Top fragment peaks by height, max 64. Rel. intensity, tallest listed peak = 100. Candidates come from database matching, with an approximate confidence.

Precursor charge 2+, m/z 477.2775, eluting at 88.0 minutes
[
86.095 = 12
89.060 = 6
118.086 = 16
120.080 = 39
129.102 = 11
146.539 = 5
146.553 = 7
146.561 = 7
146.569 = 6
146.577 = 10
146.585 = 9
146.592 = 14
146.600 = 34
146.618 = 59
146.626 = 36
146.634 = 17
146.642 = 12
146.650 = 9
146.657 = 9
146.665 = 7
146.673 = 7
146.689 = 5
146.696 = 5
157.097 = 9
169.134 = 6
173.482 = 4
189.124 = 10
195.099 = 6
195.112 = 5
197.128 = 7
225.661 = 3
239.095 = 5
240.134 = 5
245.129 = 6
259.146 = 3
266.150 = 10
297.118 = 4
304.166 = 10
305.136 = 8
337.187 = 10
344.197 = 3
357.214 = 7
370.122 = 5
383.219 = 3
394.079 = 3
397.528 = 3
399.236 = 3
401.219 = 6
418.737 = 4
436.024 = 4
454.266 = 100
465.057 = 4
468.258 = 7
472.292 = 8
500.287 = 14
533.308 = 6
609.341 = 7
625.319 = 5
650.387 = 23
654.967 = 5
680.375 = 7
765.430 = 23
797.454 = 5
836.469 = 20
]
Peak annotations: 118.086 y1 +V; 189.124 y2 +A; 357.214 y4 +PA; 454.266 y5 +P; 650.387 y7 +PV; 797.454 y8 +F; 157.097 b2 +GV; 304.166 b3 +F; 401.219 b4 +P; 500.287 b5 +V; 765.430 b8 +PPA; 836.469 b9 +A; 129.102 a2; 472.292 a5; 169.134 int(PV-CO); 195.112 int(PP); 197.128 int(PV); 240.134 int(PAA); 245.129 int(FP); 266.150 int(PPA); 337.187 int(PPAA); 344.197 int(VFP); 533.308 int(PVPPAA); 120.080 imm. F
Call: GVFPVPPAAV (99%)
Share of listed intensity explained: 50%
Backbone bonds with an ion: 7 of 9
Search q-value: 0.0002
Source protein: Cleavage stimulation factor subunit 3 (CSTF3, Q12996)
Residues: 608-617
Taxon: Homo sapiens

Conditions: The sample was prepared from Homo sapiens. Experimental condition: run type: fraction series; strain: SK-N-MC expressing HLA-A*02:01; material: cells; health: Ewing sarcoma; treatment: untreated; extract: HLA class I peptides (bb7.2 immunoprecipitation); fraction: 4. Keep in mind that nobody digested this sample with a protease before measuring it. Recorded on Orbitrap Fusion.